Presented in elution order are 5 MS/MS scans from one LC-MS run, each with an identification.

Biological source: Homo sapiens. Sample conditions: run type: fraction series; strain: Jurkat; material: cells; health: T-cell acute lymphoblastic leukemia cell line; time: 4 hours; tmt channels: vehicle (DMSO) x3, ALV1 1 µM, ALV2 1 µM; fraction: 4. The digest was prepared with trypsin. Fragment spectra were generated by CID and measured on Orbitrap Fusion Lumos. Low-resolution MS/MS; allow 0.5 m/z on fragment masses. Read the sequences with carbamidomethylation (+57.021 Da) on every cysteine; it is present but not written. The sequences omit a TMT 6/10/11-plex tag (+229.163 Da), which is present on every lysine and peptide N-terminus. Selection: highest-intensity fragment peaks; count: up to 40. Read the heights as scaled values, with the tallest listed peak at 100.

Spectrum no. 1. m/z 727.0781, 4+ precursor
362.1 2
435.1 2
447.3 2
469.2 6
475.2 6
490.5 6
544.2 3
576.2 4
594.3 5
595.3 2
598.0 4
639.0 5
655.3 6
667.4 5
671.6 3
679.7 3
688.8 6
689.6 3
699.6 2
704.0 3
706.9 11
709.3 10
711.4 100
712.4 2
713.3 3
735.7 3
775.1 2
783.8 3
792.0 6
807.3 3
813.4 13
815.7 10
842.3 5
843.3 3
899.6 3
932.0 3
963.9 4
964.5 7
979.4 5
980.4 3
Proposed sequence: AAASGQPRPEM(+15.99)QCPAEHEEDMYR
Certainty: 90%
Theoretical neutral mass: 2904.2792 Da | From protein: Ubiquitin thioesterase otulin (OTULIN, Q96BN8) | Position in protein: 35-57 | Taxon: Homo sapiens | Residues the ladder does not order: A1-M11, Q12-C13, P14-A15, E19-D20, M21-R23
Ion assignments: 813.4 b20^3, 815.7 b13^2, 469.2 y3, 842.3 y6, 979.4 y7, 963.9 b16^2, 671.6 b11^2, 899.6 b15^2, 980.4 y7 M+1, 843.3 y6 M+1, 713.3 y5

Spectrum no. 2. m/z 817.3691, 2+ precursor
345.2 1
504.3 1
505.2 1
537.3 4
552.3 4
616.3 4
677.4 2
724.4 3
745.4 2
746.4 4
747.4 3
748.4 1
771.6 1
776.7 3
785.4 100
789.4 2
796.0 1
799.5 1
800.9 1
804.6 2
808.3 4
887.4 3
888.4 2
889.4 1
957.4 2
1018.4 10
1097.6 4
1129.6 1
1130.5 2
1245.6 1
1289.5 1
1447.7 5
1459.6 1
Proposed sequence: DCANVNDFFM(+15.99)R
Certainty: 90%
Theoretical neutral mass: 1632.7228 Da | From protein: Serine/threonine-protein kinase RIO1 (RIOK1, Q9BRS2) | Position in protein: 360-370 | Taxon: Homo sapiens | Residues the ladder does not order: C2-V5, N6-D7, F8-M10
Ion assignments: 1018.4 b7, 616.3 y4, 808.3 p-H2O^2, 789.4 b5, 345.2 b1, 1459.6 b10

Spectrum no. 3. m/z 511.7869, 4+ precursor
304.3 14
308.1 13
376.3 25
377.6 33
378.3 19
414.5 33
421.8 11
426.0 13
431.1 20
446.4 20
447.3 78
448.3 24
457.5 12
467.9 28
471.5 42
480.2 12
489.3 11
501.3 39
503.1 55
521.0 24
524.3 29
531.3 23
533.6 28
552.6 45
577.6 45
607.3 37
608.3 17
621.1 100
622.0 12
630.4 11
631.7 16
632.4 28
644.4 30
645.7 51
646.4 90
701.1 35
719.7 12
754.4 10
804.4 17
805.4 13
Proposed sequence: TLSLCHVIHFCAK
Certainty: 99%
Theoretical neutral mass: 2043.1164 Da | From protein: Small ribosomal subunit protein mS29 (DAP3, P51398) | Position in protein: 135-147 | Taxon: Homo sapiens | Residues the ladder does not order: T1-S3
Ion assignments: 621.1 y8^2, 447.3 y2, 503.1 y6^2, 645.7 b9^2, 552.6 y7^2, 577.6 b8^2, 471.5 b6^2, 607.3 y3, 701.1 y9^2, 414.5 y8^3, 644.4 b4, 467.9 y9^3, 376.3 y1, 448.3 y2 M+1, 521.0 b7^2, 531.3 b3, 446.4 y5^2, 804.4 b5, 608.3 y3 M+1, 304.3 y3^2, 719.7 b10^2, 754.4 y4

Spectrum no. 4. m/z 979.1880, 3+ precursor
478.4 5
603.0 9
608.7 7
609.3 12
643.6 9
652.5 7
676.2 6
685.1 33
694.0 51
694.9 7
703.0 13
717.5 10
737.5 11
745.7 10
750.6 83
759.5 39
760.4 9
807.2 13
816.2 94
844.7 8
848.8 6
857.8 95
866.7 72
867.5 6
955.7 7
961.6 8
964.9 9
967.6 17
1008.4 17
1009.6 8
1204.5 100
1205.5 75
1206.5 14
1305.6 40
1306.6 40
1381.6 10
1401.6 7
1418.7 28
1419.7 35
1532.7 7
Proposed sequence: SSTVLHTFNSTILTPVSNNNSGFLR
Certainty: 90%
Theoretical neutral mass: 2934.5402 Da | From protein: Lysine-specific demethylase 3A (KDM3A, Q9Y4C1) | Position in protein: 862-886 | Taxon: Homo sapiens | Residues the ladder does not order: S1-S2, T3-L5, H6-T7, F8-N9, P15-V16, S17-L24
Ion assignments: 1204.5 y11, 816.2 b13^2, 750.6 b12-H2O^2, 1205.5 y11 M+1, 866.7 b14^2, 1305.6 y12, 1306.6 y12 M+1, 759.5 b12^2, 1418.7 y13, 1008.4 y9, 807.2 y7 or b13-H2O^2, 703.0 b11^2, 1381.6 b24^2, 717.5 b5, 964.9 b16^2, 603.0 y11^2, 1009.6 y9 M+1, 844.7 y23^3, 652.5 b10^2, 608.7 b9^2, 1401.6 y13-NH3, 676.2 y6-NH3, 478.4 b7^2

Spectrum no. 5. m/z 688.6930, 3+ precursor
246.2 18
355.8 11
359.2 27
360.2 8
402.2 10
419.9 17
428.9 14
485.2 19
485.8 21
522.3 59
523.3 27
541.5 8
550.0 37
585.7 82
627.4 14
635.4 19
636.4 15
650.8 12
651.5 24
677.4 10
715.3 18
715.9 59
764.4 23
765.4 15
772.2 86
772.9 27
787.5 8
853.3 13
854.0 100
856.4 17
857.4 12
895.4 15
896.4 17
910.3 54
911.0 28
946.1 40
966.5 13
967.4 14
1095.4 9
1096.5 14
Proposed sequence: GDPQTQLEAMELYLAR
Certainty: 99%
Theoretical neutral mass: 2063.0560 Da | From protein: Folylpolyglutamate synthase, mitochondrial (FPGS, Q05932) | Position in protein: 70-85 | Taxon: Homo sapiens | Residues the ladder does not order: G1-D2, P3-Q4, T5-Q6, A15-R16
Ion assignments: 772.2 b12^2, 585.7 b9^2, 522.3 y4, 910.3 b14^2, 550.0 b8^2, 523.3 y4 M+1, 359.2 y3, 764.4 y6, 485.2 b7^2, 635.4 y5, 715.3 b11^2, 246.2 y2, 856.4 b6, 895.4 y7, 765.4 y6 M+1, 627.4 b4, 966.5 y8, 853.3 b13^2, 650.8 b10^2, 857.4 b6 M+1, 402.2 b2, 1095.4 y9, 360.2 y3 M+1